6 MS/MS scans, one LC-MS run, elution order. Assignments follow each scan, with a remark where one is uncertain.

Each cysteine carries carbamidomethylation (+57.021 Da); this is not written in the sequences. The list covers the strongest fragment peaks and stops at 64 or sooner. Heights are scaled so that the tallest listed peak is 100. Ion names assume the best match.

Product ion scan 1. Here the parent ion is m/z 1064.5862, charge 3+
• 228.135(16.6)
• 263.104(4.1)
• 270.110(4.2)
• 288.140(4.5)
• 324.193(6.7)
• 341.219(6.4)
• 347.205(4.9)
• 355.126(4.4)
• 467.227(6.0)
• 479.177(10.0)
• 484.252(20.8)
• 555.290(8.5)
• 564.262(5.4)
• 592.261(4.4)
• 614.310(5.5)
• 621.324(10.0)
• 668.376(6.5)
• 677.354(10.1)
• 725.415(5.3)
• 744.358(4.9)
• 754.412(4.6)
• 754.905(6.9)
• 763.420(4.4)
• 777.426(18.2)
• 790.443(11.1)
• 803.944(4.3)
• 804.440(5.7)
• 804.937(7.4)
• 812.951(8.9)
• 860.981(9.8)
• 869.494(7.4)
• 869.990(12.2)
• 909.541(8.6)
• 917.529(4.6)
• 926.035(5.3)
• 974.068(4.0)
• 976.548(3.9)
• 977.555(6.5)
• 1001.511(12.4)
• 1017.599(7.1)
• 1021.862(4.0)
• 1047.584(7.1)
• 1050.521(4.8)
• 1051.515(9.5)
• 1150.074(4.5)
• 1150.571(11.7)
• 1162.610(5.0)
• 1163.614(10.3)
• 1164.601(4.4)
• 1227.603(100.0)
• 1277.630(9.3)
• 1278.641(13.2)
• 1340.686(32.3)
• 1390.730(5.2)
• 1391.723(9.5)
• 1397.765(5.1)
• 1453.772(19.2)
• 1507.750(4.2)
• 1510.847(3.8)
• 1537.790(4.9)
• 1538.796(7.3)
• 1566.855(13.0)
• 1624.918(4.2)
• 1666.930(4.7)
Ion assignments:
484.252 y4
555.290 y5 +A
668.376 y6 +L
1001.511 y9 +GFE
1227.603 y11 +PE
614.310 y11++
1340.686 y12 +L
1453.772 y13 +I
1566.855 y14 +L
228.135 b2 +QV
341.219 b3 +L
763.420 b15++
812.951 b16++ +V
869.494 b17++ +L
926.035 b18++ +I
467.227 y4-NH3
324.193 b3-NH3
347.205 b7-H2O++
754.412 b15-H2O++
754.905 b15-NH3++
803.944 b16-H2O++
804.440 b16-NH3++
860.981 b17-NH3++
917.529 b18-NH3++
974.068 b19-NH3++
288.140 internal VGM
804.937 b16-NH3++ iso1
869.990 b17++ iso1
Putative IDs: {"QVLANGKKGDLNVGMVLILPEGFELAPPDR via the M+1 peak": 0.90}
PTMs: none | Order taken from the database: Q1-V2, A4-M15, P20-E21, G22-E24, P27-R30

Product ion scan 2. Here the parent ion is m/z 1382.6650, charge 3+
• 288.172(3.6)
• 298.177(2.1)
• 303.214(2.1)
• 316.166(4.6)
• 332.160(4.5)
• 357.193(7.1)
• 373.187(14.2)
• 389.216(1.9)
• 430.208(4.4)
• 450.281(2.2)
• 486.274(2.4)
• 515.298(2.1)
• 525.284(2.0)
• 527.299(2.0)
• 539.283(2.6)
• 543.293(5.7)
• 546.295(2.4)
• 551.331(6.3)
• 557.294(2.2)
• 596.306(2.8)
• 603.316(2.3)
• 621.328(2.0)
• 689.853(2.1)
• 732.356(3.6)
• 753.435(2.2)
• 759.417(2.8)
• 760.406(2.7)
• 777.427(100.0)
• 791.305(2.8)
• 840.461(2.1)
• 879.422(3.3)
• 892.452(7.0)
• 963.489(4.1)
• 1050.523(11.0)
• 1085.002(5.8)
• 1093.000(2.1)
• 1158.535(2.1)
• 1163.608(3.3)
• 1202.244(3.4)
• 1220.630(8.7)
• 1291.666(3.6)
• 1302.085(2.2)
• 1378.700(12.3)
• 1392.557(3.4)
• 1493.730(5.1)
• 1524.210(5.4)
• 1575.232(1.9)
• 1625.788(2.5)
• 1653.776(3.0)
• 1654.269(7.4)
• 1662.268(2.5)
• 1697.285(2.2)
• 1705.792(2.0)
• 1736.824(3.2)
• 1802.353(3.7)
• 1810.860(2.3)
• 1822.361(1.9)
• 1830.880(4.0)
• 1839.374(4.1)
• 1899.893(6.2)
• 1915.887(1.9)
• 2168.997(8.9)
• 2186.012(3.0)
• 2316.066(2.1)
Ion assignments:
303.214 y2 +KR
450.281 y3 +F
551.331 y4 +T
777.427 y6 +PE
389.216 y6++
892.452 y7 +D
963.489 y8 +A
1050.523 y9 +S
1163.608 y10 +L
1220.630 y11 +G
1291.666 y12 +A
1378.700 y13 +S
689.853 y13++
1493.730 y14 +D
1736.824 y16 +GW
1899.893 y17 +Y
2168.997 y20 +PGD
1085.002 y20++
2316.066 y21 +F
1158.535 y21++
1302.085 y24++ +TGE
1524.210 y28++
1653.776 y31++ +GTT
1697.285 y32++ +S
1802.353 y34++ +PL
1830.880 y35++ +G
373.187 b3 +GLW[Oxidation]
486.274 b4 +L
543.293 b5 +G
753.435 b7 +PL
840.461 b8 +S
759.417 y6-H2O
760.406 y6-NH3
1822.361 y35-NH3++
525.284 b5-H2O
515.298 a5
288.172 internal LW[Oxidation]-CO
298.177 internal PLS
316.166 internal LW[Oxidation]
332.160 internal PAY
546.295 internal PAYLT
557.294 internal PLSGTT
603.316 internal PETFK
1654.269 y31++ iso1
Putative IDs: {"GLW[Oxidation]LGPLSGTTPAYLTGEFPGDYGWDSAGLSADPETFKR": 0.70}

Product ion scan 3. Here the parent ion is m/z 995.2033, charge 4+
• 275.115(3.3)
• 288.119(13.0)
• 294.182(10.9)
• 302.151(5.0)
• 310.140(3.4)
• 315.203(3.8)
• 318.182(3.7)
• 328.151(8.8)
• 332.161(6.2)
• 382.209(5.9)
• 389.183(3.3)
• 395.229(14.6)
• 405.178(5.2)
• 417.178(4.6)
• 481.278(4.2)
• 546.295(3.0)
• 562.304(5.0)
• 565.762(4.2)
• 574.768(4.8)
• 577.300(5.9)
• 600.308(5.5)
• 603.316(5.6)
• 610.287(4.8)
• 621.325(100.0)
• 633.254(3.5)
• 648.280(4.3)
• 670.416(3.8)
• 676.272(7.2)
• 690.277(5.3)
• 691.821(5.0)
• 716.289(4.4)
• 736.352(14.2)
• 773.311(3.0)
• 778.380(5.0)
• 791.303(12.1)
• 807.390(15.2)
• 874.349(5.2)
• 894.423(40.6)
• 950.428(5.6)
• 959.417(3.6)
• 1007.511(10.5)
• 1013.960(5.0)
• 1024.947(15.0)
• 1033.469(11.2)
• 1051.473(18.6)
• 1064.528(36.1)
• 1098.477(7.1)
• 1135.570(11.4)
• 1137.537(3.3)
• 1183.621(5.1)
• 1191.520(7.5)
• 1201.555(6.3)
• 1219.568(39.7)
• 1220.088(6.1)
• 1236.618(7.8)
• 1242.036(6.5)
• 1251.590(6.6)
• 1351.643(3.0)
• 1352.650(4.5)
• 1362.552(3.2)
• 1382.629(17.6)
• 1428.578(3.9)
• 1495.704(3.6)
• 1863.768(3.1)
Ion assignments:
294.182 y2 +FK
395.229 y3 +T
621.325 y5 +PE
736.352 y6 +D
807.390 y7 +A
894.423 y8 +S
1007.511 y9 +L
1064.528 y10 +G
1135.570 y11 +A
1236.618 y12 +T
1351.643 y13 +D
1024.947 y19++
1098.477 y20++ +F
1191.520 y22++ +GE
1242.036 y23++ +T
318.182 b3 +FLG
562.304 b5 +PF
778.380 b7 +SE
950.428 b9 +GD
1051.473 b10 +T
1219.568 b12 +PA
1382.629 b13 +Y
1495.704 b14 +L
603.316 y5-H2O
1033.469 b10-H2O
1201.555 b12-H2O
288.119 internal TGE
302.151 internal GPF
310.140 internal PET-H2O
328.151 internal PET
332.161 internal PFS
389.183 internal GPFS
546.295 internal PAYLT
633.254 internal PFSEGD
1352.650 y13 iso1
Putative IDs: {"FLGPFSEGDTPAYLTGEFPGDYGWDTAGLSADPETFK with a sodium ion in place of a proton (+21.982 Da) (unlocalised)": 0.90}

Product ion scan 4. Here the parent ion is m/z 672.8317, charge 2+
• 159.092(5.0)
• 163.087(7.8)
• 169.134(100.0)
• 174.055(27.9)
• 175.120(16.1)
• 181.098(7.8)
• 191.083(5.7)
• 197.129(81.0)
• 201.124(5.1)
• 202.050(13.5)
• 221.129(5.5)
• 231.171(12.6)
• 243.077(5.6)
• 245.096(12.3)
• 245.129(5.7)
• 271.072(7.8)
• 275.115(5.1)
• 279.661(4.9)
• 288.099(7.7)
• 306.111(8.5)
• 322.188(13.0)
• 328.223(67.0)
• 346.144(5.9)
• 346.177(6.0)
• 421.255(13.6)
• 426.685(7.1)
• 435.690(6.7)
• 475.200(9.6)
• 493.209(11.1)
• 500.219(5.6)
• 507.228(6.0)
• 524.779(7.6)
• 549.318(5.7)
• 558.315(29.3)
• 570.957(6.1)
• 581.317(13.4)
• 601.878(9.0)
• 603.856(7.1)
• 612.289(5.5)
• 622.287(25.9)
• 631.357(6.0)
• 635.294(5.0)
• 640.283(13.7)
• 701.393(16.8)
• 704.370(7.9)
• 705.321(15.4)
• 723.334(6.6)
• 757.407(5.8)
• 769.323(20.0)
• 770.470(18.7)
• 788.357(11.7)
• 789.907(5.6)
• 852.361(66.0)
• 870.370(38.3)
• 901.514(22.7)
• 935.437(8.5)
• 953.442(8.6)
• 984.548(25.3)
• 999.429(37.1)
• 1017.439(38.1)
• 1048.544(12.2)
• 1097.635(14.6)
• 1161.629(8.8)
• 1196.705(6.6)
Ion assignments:
231.171 y2 +VL
328.223 y3 +P
245.096 b2 +M[Oxidation]P
346.144 b3 +T
493.209 b4 +F
640.283 b5 +F
769.323 b6 +E
870.370 b7 +T
1017.439 b8 +F
181.098 b2-CH4SO
475.200 b4-H2O
705.321 b6-CH4SO
852.361 b7-H2O
953.442 b8-CH4SO
999.429 b8-H2O
612.289 a5
346.177 internal PTF
622.287 internal PTFFE
723.334 internal PTFFET
Putative IDs: {"M[Oxidation]PTFFETFPVL": 0.95}
PTMs: oxidation on M1 | Order taken from the database: M1-P2, V10-L11

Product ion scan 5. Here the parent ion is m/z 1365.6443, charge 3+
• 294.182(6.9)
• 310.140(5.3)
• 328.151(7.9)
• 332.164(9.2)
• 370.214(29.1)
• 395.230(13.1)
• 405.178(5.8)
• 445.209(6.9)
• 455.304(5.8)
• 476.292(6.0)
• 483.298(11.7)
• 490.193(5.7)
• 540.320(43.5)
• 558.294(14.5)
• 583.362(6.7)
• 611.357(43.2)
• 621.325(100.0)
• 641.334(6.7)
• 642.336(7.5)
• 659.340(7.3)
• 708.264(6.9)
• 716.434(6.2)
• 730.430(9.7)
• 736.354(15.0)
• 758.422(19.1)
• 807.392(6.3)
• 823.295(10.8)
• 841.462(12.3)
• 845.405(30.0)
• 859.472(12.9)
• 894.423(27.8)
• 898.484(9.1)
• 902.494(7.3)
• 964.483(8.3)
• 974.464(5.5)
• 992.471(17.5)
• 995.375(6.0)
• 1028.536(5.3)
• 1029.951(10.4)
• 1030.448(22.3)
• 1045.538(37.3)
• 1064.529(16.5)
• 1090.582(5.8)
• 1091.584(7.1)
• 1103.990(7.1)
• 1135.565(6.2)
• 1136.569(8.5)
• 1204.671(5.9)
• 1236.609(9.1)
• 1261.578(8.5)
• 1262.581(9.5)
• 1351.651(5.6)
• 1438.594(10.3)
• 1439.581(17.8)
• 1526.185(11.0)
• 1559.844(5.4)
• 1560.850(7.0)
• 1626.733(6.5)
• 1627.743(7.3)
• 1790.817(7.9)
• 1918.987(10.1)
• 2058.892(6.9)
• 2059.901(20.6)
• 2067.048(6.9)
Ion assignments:
294.182 y2 +FK
395.230 y3 +T
621.325 y5 +PE
736.354 y6 +D
807.392 y7 +A
894.423 y8 +S
1064.529 y10 +GL
1135.565 y11 +A
1236.609 y12 +T
1351.651 y13 +D
2067.048 b18
310.140 internal PET-H2O
328.151 internal PET
332.164 internal PAY
405.178 internal GPYS
490.193 internal PGDYG
1136.569 y11 iso1
Putative IDs: {"WLGPYSEN[Deamidated]ATPAYRLAKFPGDYGWDTAGLSADPETFK via the M+2 peak": 0.70, "WLGPYSENATPAYRLAKFPGDYGWDTAGLSADPETFK via the M+3 peak": 0.15}

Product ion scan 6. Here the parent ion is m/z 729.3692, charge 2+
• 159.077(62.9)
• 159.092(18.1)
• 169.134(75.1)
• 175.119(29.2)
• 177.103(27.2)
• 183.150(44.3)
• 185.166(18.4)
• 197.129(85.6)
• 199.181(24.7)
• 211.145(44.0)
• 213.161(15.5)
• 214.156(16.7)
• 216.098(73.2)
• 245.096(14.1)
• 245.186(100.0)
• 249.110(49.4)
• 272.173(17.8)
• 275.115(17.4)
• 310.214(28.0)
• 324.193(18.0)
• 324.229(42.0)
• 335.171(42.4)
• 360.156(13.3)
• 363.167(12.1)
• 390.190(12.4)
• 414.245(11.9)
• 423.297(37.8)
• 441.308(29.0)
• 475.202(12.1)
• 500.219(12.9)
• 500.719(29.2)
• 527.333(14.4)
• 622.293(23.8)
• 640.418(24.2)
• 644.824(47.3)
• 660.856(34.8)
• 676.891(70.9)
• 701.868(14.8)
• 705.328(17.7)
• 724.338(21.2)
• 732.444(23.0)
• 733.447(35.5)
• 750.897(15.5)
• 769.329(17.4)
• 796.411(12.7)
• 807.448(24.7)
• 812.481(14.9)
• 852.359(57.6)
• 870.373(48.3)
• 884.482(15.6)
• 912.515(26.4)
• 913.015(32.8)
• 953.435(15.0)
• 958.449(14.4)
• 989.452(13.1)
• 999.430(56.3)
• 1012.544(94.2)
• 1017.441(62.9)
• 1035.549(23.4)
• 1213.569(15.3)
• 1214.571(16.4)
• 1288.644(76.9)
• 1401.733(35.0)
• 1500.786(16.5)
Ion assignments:
245.186 y2 +LL
441.308 y4 +PV
245.096 b2 +M[Oxidation]P
769.329 b6
870.373 b7 +T
1017.441 b8 +F
1213.569 b10 +PV
423.297 y4-H2O
475.202 b4-H2O
705.328 b6-CH4SO
852.359 b7-H2O
999.430 b8-H2O
989.452 a8
1214.571 b10 iso1
Putative IDs: {"M[Oxidation]PTFFETFPVLL": 0.50, "MP[Oxidation]TFFETFPVLL": 0.05}

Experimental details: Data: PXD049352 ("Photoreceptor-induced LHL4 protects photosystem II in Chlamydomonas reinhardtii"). In terms of species, the sample is from Chlamydomonas reinhardtii. The proteins underwent trypsin digestion. Acquisition was done on Orbitrap Exploris 480.